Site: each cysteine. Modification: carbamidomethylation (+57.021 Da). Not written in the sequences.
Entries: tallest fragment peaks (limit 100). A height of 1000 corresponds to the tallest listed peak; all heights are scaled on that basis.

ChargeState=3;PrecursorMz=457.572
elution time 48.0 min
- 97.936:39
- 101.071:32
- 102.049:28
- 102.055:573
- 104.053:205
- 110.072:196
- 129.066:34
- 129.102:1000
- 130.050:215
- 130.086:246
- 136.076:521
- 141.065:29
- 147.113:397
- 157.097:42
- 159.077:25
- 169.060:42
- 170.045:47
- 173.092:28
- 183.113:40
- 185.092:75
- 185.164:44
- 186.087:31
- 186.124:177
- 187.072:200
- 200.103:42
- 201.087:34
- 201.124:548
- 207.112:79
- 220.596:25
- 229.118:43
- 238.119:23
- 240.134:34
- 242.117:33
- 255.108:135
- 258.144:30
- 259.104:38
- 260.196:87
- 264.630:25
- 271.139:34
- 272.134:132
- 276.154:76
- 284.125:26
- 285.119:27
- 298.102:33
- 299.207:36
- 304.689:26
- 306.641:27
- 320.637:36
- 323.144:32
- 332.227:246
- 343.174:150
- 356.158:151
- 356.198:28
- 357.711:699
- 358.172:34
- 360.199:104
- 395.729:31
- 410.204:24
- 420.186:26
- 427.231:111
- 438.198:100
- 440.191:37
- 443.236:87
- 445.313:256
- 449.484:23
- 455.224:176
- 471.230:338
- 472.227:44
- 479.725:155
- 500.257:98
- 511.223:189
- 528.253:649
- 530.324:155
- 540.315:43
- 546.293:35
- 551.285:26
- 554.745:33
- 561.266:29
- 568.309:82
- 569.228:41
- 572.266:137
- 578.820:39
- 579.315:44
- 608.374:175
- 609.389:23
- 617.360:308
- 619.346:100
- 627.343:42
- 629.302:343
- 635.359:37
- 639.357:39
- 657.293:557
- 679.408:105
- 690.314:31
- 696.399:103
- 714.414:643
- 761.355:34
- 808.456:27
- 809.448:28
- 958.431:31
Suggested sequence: DRAQGEPSGNVLK
Confidence in the match: high, 99%
Formula: C56H95N19O21
Calculated mass: 1369.6950 Da
Share of listed intensity explained: 58%
Bonds covered: 9 of 12
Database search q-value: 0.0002
Protein match: UMOD/GP2/OIT3-like D8C domain-containing protein (NEMVEDRAFT_v1g242253, A7S1S9)
Position in protein: 32-44
Taxon: Nematostella vectensis
Neutral mass: 1369.694 Da
What each peak is:
imm. Q: 101.071
imm. E: 102.055
y1-H2O: 129.102
y1-NH3: 130.086
y1: 147.113
b2-NH3: 255.108
SGN internal: 259.104
y2: 260.196
b5++: 264.630
GNV internal: 271.139
b2: 272.134
GEP internal: 284.125
b6-NH3++: 320.637
b3: 343.174
PSGN internal: 356.158
y7++: 357.711
SGNV internal: 358.172
a4: 443.236
PSGNV internal: 455.224
b4: 471.230
a5: 500.257
b5-NH3: 511.223
b5: 528.253
y5: 530.324
PSGNVL internal: 568.309
y6: 617.360
a6: 629.302
b6: 657.293
y7-H2O: 696.399
y7: 714.414

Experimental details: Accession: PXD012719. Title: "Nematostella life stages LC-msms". Taxonomy: Nematostella vectensis. Digestion of the proteins employed trypsin. Fragmentation by HCD; spectra measured on Q Exactive.